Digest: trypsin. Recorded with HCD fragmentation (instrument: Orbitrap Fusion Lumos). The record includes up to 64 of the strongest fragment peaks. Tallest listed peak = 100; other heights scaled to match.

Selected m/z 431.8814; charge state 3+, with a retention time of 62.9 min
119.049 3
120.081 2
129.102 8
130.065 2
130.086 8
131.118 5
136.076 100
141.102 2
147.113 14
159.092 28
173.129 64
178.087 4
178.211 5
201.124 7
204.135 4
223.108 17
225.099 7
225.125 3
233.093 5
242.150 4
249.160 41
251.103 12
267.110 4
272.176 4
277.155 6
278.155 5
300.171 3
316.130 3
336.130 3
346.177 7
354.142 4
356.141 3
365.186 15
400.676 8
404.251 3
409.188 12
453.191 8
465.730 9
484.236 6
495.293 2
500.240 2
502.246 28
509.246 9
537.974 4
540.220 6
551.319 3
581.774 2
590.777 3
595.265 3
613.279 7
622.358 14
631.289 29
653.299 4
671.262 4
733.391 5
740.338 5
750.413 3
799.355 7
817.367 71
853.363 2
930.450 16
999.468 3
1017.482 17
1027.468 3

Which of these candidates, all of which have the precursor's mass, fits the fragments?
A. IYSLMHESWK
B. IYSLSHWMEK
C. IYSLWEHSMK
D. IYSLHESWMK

The answer is C, IYSLWEHSMK. Compare the matched b and y ions: 9 for A, 9 for B, 13 for C and 10 for D.

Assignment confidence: almost certain, 99%
Explained peaks: 147.11 y1 | 278.16 y2 | 365.19 y3 | 502.25 y4 | 631.29 y5 | 817.37 y6 | 409.19 y6 2+ | 930.45 y7 | 465.73 y7 2+ | 1017.48 y8 | 509.25 y8 2+ | 590.78 y9 2+ | 277.16 b2 | 129.10 y1-H2O | 130.09 y1-NH3 | 484.24 y4-H2O | 613.28 y5-H2O | 799.36 y6-H2O | 400.68 y6-NH3 2+ | 999.47 y8-H2O | 500.24 y8-H2O 2+ | 581.77 y9-H2O 2+ | 346.18 b3-H2O | 249.16 a2 | 173.13 int SL-CO | 201.12 int SL | 223.11 int YS-CO | 225.10 int HS | 233.09 int YS-H2O | 251.10 int YS | 267.11 int EH | 272.18 int LW-CO | 300.17 int LW | 316.13 int WE | 336.13 int EHS-H2O | 354.14 int EHS | 356.14 int HSM | 453.19 int WEH | 540.22 int WEHS | 136.08 Y immonium | 159.09 W immonium
Probable co-eluting peptide: LQAFSLGK/2 at m/z 432.25, with 204.14 y2 | 242.15 b2 | 404.25 y4 | 551.32 y5 | 622.36 y6 | 750.41 y7